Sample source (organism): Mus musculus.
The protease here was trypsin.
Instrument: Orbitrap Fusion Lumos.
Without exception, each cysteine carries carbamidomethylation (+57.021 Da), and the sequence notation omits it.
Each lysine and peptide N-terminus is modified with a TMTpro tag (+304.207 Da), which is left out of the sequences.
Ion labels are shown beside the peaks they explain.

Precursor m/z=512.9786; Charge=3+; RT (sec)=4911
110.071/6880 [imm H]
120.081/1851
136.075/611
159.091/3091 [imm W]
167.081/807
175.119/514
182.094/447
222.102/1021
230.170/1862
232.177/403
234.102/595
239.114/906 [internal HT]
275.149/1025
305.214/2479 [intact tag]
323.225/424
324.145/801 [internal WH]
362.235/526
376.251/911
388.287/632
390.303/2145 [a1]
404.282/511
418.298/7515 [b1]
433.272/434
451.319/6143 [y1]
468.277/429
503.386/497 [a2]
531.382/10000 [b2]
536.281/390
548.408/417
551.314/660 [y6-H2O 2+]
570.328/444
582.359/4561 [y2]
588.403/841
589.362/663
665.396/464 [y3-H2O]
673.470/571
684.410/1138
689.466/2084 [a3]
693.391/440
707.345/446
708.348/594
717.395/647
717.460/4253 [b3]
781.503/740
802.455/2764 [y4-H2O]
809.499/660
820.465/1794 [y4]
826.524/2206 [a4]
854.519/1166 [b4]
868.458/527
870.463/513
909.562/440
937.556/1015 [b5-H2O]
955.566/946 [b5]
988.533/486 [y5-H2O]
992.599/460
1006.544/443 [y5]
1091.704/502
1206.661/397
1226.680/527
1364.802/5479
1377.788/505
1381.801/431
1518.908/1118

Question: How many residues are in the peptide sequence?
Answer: Number of residues: 7.

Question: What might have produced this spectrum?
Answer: ILWHTMK
How sure: 99%

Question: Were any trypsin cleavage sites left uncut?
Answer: None present.

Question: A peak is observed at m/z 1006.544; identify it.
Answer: m/z 1006.544 is assigned as y5, that is, the last 5 residues (WHTMK), charge 1+.

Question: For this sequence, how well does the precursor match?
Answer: Calc. m/z 512.9787, error -0.2 ppm.